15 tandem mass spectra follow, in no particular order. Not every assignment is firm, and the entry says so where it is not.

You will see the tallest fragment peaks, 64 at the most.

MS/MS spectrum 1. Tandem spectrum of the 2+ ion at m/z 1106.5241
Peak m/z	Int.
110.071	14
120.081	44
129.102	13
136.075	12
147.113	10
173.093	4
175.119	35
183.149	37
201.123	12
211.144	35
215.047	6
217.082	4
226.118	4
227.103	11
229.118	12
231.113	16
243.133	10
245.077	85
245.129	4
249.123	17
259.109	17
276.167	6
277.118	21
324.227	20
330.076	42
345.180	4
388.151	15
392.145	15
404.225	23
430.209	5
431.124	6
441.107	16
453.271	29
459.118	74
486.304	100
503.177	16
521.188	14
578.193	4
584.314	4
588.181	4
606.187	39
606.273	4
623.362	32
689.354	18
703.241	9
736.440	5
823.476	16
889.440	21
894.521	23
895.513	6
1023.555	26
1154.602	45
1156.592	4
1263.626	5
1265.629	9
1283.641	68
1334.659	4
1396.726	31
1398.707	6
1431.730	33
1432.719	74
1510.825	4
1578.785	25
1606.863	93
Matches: {"C[Pyro-carbamidomethyl]ADEFPLLEMEASLHPITR": 0.75, "none of these": 0.25}
Fragment matches:
486.304  y4
1606.863  y14
245.077  internal DE
459.118  b4
1283.641  y11
1154.602  y10
120.081  F immonium
330.076  b3
606.187  b5
183.149  internal PL-CO
211.144  internal PL
175.119  y1
623.362  y5
1396.726  y12
453.271  internal PLLE
1023.555  y9
894.521  y8
277.118  internal EF
324.227  internal PLL
259.109  internal EF-H2O
249.123  internal EF-CO
823.476  y7
441.107  b4-H2O
392.145  internal DEF
110.071  H immonium
201.123  internal SL
243.133  internal LE
1265.629  y11-H2O
703.241  b6
276.167  y2
431.124  a4
215.047  b2
736.440  y6
245.129  internal FP
578.193  a5
584.314  internal PLLEM
217.082  internal DE-CO
588.181  b5-H2O

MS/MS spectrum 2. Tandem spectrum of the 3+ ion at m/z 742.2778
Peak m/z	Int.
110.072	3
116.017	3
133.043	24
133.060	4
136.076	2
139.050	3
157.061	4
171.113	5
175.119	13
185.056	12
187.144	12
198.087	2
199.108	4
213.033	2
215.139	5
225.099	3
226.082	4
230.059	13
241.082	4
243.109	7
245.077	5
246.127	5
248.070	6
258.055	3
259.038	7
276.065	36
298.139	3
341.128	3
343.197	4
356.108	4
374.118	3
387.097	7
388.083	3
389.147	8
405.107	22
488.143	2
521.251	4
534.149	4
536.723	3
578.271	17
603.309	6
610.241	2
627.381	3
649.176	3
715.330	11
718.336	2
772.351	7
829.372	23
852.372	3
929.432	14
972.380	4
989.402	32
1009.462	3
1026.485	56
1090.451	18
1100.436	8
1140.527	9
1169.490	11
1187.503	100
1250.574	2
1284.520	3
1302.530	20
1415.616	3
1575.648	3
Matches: {"C[Carbamidomethyl]DEEDC[Carbamidomethyl]LDPTC[Carbamidomethyl]GGHGSC[Carbamidomethyl]VR selected as M+1": 0.99}
Backbone bonds with an ion: 15 of 18
Fragment matches:
1187.503  y11
276.065  b2
989.402  y9
133.043  a1
829.372  y8
405.107  b3
1302.530  y12
1090.451  y10
578.271  y5
175.119  y1
1169.490  y11-H2O
715.330  y6
389.147  internal DC[Carbamidomethyl]L
387.097  b3-H2O
772.351  y7
248.070  a2
245.077  internal DE
171.113  internal PT-CO
356.108  internal DEE-H2O
199.108  internal PT
534.149  b4
972.380  y9-NH3
521.251  y4
1415.616  y13
110.072  H immonium
536.723  y10-H2O^2+
649.176  b5
258.055  b2-H2O
1575.648  y14
374.118  internal DEE
1284.520  y12-H2O
610.241  internal PTC[Carbamidomethyl]GGH

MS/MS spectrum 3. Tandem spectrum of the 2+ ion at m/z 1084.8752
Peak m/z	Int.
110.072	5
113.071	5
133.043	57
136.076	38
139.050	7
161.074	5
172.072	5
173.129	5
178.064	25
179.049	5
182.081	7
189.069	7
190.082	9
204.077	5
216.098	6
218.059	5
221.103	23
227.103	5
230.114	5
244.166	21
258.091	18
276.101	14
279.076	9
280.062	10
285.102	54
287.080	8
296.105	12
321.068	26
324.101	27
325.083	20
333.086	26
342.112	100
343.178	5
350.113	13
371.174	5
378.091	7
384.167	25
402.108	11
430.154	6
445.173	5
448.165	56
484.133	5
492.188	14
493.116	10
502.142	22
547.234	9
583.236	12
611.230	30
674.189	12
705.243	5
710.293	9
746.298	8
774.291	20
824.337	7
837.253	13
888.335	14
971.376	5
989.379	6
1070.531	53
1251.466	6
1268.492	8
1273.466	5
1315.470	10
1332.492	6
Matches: {"M[Oxidation]HYYYNTNNDYN[Deamidated]GC[Carbamidomethyl]C[Carbamidomethyl]Y": 0.90}
Precursor error: +0.6 ppm | Backbone bonds with an ion: 11 of 15
Fragment matches:
342.112  y2
133.043  C(cam) immonium
448.165  b3
285.102  b2
136.076  Y immonium
611.230  b4
324.101  y2-H2O
333.086  internal N[Deamidated]GC[Carbamidomethyl]
321.068  internal C[Carbamidomethyl]C[Carbamidomethyl]
384.167  b3-CH4SO
221.103  b2-CH4SO
502.142  y3
774.291  b5
888.335  b6
837.253  y6
583.236  a4
674.189  y5
493.116  internal N[Deamidated]GC[Carbamidomethyl]C[Carbamidomethyl]
1315.470  b10-NH3
710.293  b5-CH4SO
746.298  a5
1268.492  b10-CH4SO
378.091  internal GC[Carbamidomethyl]C[Carbamidomethyl]
824.337  b6-CH4SO
182.081  y1
1332.492  b10
430.154  b3-H2O
216.098  internal NT
989.379  b7
110.072  H immonium
484.133  y3-H2O
218.059  internal GC[Carbamidomethyl]
971.376  b7-H2O

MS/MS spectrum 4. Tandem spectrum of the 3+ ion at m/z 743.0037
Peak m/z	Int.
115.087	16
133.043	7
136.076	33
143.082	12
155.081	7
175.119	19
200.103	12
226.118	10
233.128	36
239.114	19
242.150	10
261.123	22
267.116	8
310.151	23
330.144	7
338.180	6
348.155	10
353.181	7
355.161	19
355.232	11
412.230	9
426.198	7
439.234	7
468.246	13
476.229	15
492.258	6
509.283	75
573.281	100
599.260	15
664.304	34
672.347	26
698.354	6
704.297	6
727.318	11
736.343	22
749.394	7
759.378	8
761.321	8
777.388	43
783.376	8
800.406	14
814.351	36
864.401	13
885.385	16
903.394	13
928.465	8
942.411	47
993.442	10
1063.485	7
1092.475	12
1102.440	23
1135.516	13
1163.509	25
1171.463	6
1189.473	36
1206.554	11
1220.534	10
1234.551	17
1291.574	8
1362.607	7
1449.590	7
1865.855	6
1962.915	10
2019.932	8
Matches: {"THAPQELPYSC[Carbamidomethyl]GASQC[Carbamidomethyl]TYR selected as M+1": 0.90}
Backbone bonds with an ion: 14 of 18
Fragment matches:
942.411  y8
777.388  b7
814.351  y6
1189.473  y10
664.304  b6
136.076  Y immonium
1102.440  y9
310.151  b3
175.119  y1
239.114  b2
355.161  y5-H2O^2+
885.385  y7
599.260  y4
468.246  internal PQEL
727.318  y5
348.155  internal PYS
759.378  b7-H2O
439.234  y3
330.144  internal PYS-H2O
133.043  C(cam) immonium
426.198  internal APQE
749.394  a7
1449.590  y12
338.180  y2
1171.463  y10-H2O

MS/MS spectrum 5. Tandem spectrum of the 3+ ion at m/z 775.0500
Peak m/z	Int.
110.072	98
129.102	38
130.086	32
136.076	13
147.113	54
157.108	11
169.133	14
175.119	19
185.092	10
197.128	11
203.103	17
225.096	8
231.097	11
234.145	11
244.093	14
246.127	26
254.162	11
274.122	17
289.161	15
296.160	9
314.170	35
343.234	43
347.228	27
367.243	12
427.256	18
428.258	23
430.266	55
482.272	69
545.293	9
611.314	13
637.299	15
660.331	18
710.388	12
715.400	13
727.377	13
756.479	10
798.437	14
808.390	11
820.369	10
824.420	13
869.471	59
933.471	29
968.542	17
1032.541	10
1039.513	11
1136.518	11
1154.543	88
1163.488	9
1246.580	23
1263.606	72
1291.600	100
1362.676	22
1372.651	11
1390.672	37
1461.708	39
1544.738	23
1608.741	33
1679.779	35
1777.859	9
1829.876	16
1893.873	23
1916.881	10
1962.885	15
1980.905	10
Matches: {"RPLN[Deamidated]EVNTNDHVAM[Oxidation]AVDSPVK": 0.99}
Precursor error: +0.3 ppm | Backbone bonds with an ion: 17 of 20
Fragment matches:
1291.600  b11
110.072  H immonium
1154.543  b10
1263.606  a11
482.272  b4
869.471  y9-CH4SO
430.266  y4
147.113  y1
343.234  y3
1461.708  b13
129.102  y1-H2O
1390.672  b12
314.170  y6-NH3^2+
1679.779  b15
1608.741  b14
130.086  y1-NH3
933.471  y9
1893.873  b17
1544.738  b14-CH4SO
1362.676  a12
175.119  b3-H2O^2+
968.542  y10-CH4SO
1829.876  b17-CH4SO
1962.885  b18-H2O
637.299  b11-H2O^2+
169.133  internal PV-CO
798.437  y8-CH4SO
824.420  b7
715.400  y7
611.314  b5
367.243  b3
710.388  b6
1039.513  b9
1372.651  b12-H2O
254.162  b2
197.128  internal PV
185.092  internal SP
1980.905  b18
1032.541  y10
545.293  y5

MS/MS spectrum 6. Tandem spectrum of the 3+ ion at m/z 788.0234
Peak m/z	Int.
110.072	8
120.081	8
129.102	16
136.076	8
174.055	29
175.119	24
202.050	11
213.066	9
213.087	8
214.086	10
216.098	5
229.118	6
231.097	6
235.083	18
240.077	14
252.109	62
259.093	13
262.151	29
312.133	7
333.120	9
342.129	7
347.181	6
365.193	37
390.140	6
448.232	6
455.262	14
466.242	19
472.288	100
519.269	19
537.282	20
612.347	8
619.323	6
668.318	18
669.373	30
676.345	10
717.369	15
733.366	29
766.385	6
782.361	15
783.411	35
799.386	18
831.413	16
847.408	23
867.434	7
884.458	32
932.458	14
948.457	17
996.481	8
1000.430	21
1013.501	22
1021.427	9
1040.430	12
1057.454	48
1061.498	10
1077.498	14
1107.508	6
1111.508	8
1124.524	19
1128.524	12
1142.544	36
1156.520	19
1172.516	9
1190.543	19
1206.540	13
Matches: {"NHLTAMNW[Dioxidation]GVEETNGGM[Oxidation]PLSR": 0.90}
Precursor error: +0.3 ppm | Backbone bonds with an ion: 18 of 20
Fragment matches:
472.288  y4
252.109  b2
1057.454  b9
365.193  b3
1142.544  y11-CH4SO
783.411  y8-CH4SO
884.458  y9-CH4SO
669.373  y7-CH4SO
733.366  y7
262.151  y2
175.119  y1
847.408  y8
1013.501  y10-CH4SO
1000.430  b8
537.282  b5
519.269  b5-H2O
1156.520  b10
466.242  b4
235.083  b2-NH3
668.318  b6
948.457  y9
782.361  b7
1077.498  y10
455.262  y4-NH3
259.093  internal EE
1206.540  y11
1040.430  b9-NH3
1128.524  a10
676.345  y6
333.120  internal NW[Dioxidation]
213.087  internal ET-H2O
612.347  y6-CH4SO
110.072  H immonium
229.118  internal VE
231.097  internal ET
619.323  y5
390.140  internal NW[Dioxidation]G
448.232  b4-H2O
347.181  b3-H2O
216.098  internal TN

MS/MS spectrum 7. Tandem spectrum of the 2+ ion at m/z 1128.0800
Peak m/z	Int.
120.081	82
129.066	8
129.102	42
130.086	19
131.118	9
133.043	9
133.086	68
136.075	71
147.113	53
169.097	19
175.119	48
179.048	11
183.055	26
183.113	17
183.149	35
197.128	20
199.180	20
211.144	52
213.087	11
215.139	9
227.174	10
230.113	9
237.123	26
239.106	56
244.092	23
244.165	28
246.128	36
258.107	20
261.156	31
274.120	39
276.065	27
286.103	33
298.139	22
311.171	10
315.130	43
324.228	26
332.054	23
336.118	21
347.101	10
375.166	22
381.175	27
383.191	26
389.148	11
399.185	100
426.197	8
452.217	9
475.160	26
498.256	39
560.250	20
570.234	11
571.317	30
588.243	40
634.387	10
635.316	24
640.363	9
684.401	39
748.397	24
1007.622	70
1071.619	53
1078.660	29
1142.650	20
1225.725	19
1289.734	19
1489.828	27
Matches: {"AGADC[Carbamidomethyl]IITYFAPLILNM[Oxidation]INK selected as M+1": 0.90}
Backbone bonds with an ion: 11 of 19 | Protein's organism: Spodoptera frugiperda
Fragment matches:
120.081  F immonium
136.075  Y immonium
1007.622  y9-CH4SO
1071.619  y9
147.113  y1
315.130  b4
129.102  y1-H2O
588.243  b6
684.401  y6-CH4SO
261.156  y2
571.317  y5-CH4SO
1078.660  y10-CH4SO
475.160  b5
324.228  internal PLI
748.397  y6
635.316  y5
244.092  internal GAD
375.166  internal LNM[Oxidation]
560.250  a6
1142.650  y10
130.086  y1-NH3
1225.725  y11-CH4SO
1289.734  y11
389.148  internal DC[Carbamidomethyl]I
570.234  b6-H2O
347.101  internal ADC[Carbamidomethyl]
133.043  C(cam) immonium
129.066  b2

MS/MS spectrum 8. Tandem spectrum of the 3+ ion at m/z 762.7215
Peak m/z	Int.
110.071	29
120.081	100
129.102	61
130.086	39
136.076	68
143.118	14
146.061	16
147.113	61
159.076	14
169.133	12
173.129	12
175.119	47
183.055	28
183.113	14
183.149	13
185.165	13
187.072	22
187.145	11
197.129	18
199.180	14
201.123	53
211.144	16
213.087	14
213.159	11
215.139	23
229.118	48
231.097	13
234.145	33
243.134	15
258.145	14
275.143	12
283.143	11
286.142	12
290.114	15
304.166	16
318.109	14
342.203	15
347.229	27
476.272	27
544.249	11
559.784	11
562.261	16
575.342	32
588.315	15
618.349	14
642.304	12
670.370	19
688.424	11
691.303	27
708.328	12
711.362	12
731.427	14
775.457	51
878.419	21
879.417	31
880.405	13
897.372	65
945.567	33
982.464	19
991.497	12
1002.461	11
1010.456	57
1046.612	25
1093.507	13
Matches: {"EREFEWLTETGMSLVELSK selected as M+2": 0.90}
Backbone bonds with an ion: 9 of 18
Fragment matches:
120.081  F immonium
129.102  y1-H2O
147.113  y1
775.457  y7
130.086  y1-NH3
234.145  y2
575.342  y5
347.229  y3
691.303  b5
476.272  y4
562.261  b4
342.203  internal LVE
688.424  y6
544.249  b4-H2O

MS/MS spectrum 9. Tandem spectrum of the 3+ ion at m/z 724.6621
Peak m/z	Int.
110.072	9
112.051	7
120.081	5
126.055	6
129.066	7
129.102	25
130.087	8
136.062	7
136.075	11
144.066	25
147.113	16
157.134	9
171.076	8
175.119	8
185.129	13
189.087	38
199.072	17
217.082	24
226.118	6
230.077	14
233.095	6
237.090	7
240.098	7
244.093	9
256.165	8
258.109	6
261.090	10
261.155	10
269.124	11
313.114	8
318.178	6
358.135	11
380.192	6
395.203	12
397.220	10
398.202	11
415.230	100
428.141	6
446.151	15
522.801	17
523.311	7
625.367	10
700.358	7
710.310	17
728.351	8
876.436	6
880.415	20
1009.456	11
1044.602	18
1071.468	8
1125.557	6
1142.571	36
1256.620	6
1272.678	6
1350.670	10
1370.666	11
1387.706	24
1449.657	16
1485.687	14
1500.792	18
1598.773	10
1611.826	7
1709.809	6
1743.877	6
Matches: {"DTNDQIDNNPPRS[Phospho]PLPGNK": 0.95}
Precursor error: +0.0 ppm | Backbone bonds with an ion: 12 of 18 | Protein's organism: Spodoptera frugiperda
Fragment matches:
415.230  y4
189.087  a2
1142.571  y10
129.102  y1-H2O
217.082  b2
1387.706  y13-H3PO4
1044.602  y10-H3PO4
1500.792  y14-H3PO4
199.072  b2-H2O
522.801  y10-H3PO4^2+
147.113  y1
446.151  b4
1485.687  y13
230.077  internal ND
1370.666  y12
398.202  y4-NH3
269.124  internal PGN
358.135  internal NDQ
397.220  y4-H2O
625.367  y6
1598.773  y14
261.155  y2
244.093  internal DQ
313.114  b3-H2O
728.351  internal PPRS[Phospho]PL
130.087  y1-NH3
1272.678  y12-H3PO4
428.141  b4-H2O
1709.809  y15-NH3
318.178  y3
1743.877  y16-H3PO4
1256.620  y11

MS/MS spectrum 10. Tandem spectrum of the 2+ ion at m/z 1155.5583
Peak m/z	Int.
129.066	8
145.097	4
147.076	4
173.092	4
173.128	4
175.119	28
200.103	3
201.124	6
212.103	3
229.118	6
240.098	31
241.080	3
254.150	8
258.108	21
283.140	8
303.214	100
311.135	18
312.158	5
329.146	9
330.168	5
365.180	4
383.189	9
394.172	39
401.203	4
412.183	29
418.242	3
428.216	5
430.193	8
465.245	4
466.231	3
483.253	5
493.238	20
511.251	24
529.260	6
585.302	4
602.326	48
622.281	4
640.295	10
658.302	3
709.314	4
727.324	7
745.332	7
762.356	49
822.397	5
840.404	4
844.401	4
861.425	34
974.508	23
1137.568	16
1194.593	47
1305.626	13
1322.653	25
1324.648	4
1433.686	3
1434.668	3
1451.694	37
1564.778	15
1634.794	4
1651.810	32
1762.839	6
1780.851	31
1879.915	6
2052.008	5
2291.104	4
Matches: {"EQATVESLEQGYIVC[Carbamidomethyl]PSDKR selected as M+1": 0.99}
Backbone bonds with an ion: 17 of 19
Fragment matches:
303.214  y2
762.356  y6
602.326  y5
1194.593  y10
1451.694  y12
861.425  y7
1651.810  y14
1780.851  y15
240.098  b2-H2O
412.183  b4-H2O
175.119  y1
1322.653  y11
511.251  b5-H2O
974.508  y8
258.108  b2
311.135  b3-H2O
1137.568  y9
1564.778  y13
1305.626  y11-NH3
640.295  b6-H2O
329.146  b3
430.193  b4
745.332  b7
727.324  b7-H2O
1762.839  y15-H2O
1879.915  y16
529.260  b5
201.124  internal TV
229.118  internal VE
2052.008  y18
428.216  internal LEQG
330.168  internal TVE
585.302  y5-NH3
840.404  b8-H2O
173.128  internal TV-CO
145.097  internal AT-CO
173.092  internal AT
1634.794  y14-NH3
844.401  y7-NH3
401.203  internal ATVE
1433.686  y12-H2O
241.080  b2-NH3
658.302  b6
200.103  internal QA
418.242  y3
1434.668  y12-NH3

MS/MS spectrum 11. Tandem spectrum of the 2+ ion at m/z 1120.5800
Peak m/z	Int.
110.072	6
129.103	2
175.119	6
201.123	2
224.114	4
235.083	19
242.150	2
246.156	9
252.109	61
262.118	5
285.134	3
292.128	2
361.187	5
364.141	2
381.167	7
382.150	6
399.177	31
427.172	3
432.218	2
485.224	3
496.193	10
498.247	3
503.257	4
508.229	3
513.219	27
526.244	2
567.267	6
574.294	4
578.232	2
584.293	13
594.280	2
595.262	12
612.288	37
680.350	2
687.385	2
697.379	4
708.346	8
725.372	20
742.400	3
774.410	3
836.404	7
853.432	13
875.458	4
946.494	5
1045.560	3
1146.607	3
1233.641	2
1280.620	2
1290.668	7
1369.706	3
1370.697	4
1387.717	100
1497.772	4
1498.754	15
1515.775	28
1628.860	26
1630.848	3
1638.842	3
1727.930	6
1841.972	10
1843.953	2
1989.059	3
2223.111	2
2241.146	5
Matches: {"NHFNVIQPGSTVATSLAAGEAR": 0.90}
Precursor error: +4.9 ppm | Backbone bonds with an ion: 18 of 21 | Protein's organism: Spodoptera frugiperda
Fragment matches:
1387.717  y15
252.109  b2
612.288  b5
399.177  b3
1515.775  y16
513.219  b4
1628.860  y17
725.372  b6
235.083  b2-NH3
1498.754  y16-NH3
853.432  b7
584.293  a5
595.262  b5-NH3
496.193  b4-NH3
1841.972  y19
246.156  y2
708.346  b6-NH3
381.167  b3-H2O
1290.668  y14
836.404  b7-NH3
175.119  y1
1727.930  y18
110.072  H immonium
382.150  b3-NH3
946.494  y10
262.118  internal FN
361.187  internal FNV
224.114  a2
1370.697  y15-NH3
1497.772  y16-H2O
875.458  y9
697.379  a6
503.257  y5
574.294  y6
285.134  internal HF
1045.560  y11
1146.607  y12
498.247  internal HFNV
485.224  a4
774.410  y8
1369.706  y15-H2O
432.218  y4
242.150  internal IQ
1233.641  y13
594.280  b5-H2O
201.123  internal TV

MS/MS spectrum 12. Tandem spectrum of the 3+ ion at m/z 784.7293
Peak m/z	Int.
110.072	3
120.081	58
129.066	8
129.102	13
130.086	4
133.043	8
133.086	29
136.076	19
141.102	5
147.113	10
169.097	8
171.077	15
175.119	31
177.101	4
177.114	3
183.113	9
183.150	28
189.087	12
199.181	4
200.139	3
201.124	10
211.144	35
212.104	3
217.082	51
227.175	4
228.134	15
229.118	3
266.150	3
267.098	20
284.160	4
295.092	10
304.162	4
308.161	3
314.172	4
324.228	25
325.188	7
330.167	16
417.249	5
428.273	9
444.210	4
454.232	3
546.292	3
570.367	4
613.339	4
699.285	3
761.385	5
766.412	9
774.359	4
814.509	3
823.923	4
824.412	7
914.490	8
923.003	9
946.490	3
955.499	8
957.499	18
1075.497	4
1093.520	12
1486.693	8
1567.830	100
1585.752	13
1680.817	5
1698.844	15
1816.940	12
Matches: {"TDLNPLLVFVM[Oxidation]PPSIEELER + an aluminium ion in place of three protons (+23.958 Da) (site open)": 0.90}
Fragment matches:
120.081  F immonium
217.082  b2
175.119  y1
324.228  internal PLL
330.167  b3
1698.844  y14
1585.752  y13
189.087  a2
1093.520  y9
1486.693  y12
325.188  internal LNP
1680.817  y14-H2O
417.249  y3
304.162  y2
570.367  internal PLLVF
444.210  b4
1075.497  y9-H2O
946.490  y16-NH3^2+
546.292  y4
699.285  y5

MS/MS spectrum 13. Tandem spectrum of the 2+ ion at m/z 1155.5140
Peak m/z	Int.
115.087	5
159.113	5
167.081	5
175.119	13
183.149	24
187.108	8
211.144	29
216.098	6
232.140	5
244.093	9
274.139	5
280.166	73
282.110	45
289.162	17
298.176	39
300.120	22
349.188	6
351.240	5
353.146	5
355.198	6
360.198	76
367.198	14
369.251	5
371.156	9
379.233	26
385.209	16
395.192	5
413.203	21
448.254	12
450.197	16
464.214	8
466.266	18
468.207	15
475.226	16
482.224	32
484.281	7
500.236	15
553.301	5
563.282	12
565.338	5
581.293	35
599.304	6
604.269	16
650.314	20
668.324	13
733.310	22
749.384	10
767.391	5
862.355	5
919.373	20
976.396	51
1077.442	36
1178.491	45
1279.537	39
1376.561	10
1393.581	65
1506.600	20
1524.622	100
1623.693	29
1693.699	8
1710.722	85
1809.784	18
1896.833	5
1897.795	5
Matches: {"DSPLSVSVMNTTTGGEEEDAGGR selected as M+1": 0.99}
Backbone bonds with an ion: 20 of 22
Fragment matches:
1524.622  y15
1710.722  y17
360.198  y4
280.166  internal SPL-H2O
1393.581  y14
976.396  y10
1178.491  y12
282.110  b3-H2O
1279.537  y13
298.176  internal SPL
1077.442  y11
581.293  b6-H2O
482.224  b5-H2O
1623.693  y16
211.144  internal PL
183.149  internal PL-CO
733.310  y7
300.120  b3
413.203  b4
919.373  y9
1506.600  y15-H2O
1809.784  y18
289.162  y3
385.209  a4
475.226  y5
604.269  y6
500.236  b5
668.324  b7-H2O
175.119  y1
1376.561  y14-NH3
244.093  internal GGE
1693.699  y17-NH3
187.108  internal SV
599.304  b6
216.098  internal NT
232.140  y2
395.192  b4-H2O
862.355  y8
159.113  internal SV-CO
767.391  b8-H2O
1896.833  y19
274.139  internal SVS

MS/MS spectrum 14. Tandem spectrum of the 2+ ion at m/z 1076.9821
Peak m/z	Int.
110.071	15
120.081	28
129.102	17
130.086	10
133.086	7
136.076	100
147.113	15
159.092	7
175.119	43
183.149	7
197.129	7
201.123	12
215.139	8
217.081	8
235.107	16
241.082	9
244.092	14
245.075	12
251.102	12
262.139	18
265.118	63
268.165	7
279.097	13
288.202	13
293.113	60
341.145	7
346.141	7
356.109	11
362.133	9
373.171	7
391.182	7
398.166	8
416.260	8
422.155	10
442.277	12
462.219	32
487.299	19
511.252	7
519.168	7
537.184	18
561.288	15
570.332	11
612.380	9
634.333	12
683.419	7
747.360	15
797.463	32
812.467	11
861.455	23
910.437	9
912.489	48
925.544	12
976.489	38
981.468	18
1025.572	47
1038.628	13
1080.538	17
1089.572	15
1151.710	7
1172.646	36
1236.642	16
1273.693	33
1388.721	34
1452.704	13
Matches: {"YEEDYDTFIDNLM[Oxidation]AQLR selected as M+1": 0.99}
Backbone bonds with an ion: 13 of 16
Fragment matches:
136.076  Y immonium
265.118  a2
293.113  b2
912.489  y8-CH4SO
1025.572  y9-CH4SO
175.119  y1
976.489  y8
1172.646  y10-CH4SO
1388.721  y12-CH4SO
1273.693  y11-CH4SO
797.463  y7-CH4SO
120.081  F immonium
861.455  y7
487.299  y4
537.184  b4
1236.642  y10
1089.572  y9
279.097  internal DY
1452.704  y12
288.202  y2
634.333  y5
251.102  internal DY-CO
245.075  internal ED
570.332  y5-CH4SO
422.155  b3
416.260  y3
217.081  internal DT
519.168  b4-H2O
683.419  y6-CH4SO

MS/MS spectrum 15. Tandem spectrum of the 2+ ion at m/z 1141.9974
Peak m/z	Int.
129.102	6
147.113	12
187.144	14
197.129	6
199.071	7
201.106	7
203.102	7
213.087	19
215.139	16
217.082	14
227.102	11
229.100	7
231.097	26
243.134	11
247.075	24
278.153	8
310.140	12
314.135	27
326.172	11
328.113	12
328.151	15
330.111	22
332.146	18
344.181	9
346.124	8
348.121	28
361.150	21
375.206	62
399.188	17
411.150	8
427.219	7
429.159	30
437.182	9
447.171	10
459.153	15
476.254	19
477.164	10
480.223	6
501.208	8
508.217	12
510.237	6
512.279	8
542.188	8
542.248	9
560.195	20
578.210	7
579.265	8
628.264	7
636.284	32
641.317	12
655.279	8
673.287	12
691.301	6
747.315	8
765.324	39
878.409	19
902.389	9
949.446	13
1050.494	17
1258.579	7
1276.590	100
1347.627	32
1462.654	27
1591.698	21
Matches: {"MDTETLEDAPETAIEC[Carbamidomethyl]TPMK selected as M+1": 0.99}
Backbone bonds with an ion: 17 of 19
Fragment matches:
1276.590  y11
375.206  y3
765.324  y6
636.284  y5
1347.627  y12
348.121  b3
1462.654  y13
314.135  internal TET-H2O
231.097  internal TE
247.075  b2
330.111  b3-H2O
1591.698  y14
476.254  y4
213.087  internal TE-H2O
878.409  y7
332.146  internal TET
399.188  internal APET
1050.494  y9
215.139  internal TL
459.153  b4-H2O
328.151  internal PET
217.082  internal DT
187.144  internal TL-CO
949.446  y8
310.140  internal PET-H2O
147.113  y1
673.287  b6-H2O
641.317  internal PETAIE
328.113  internal DTE-H2O
326.172  internal ETL-H2O
227.102  internal PE
243.134  internal LE
477.164  b4
447.171  internal DTET
344.181  internal ETL
278.153  y2
346.124  internal DTE
747.315  y6-H2O
229.100  internal PM
203.102  internal TE-CO
199.071  internal DT-H2O
578.210  b5
201.106  internal PM-CO
1258.579  y11-H2O
197.129  internal TL-H2O
691.301  b6
129.102  y1-H2O

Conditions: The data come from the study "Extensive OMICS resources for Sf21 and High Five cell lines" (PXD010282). The study covers Spodoptera frugiperda and Trichoplusia ni. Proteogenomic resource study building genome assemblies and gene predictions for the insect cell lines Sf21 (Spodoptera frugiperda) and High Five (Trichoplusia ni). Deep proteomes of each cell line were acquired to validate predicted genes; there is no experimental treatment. Enzymatic digestion was performed using trypsin. Note that fragments of known charge are reported as if singly charged.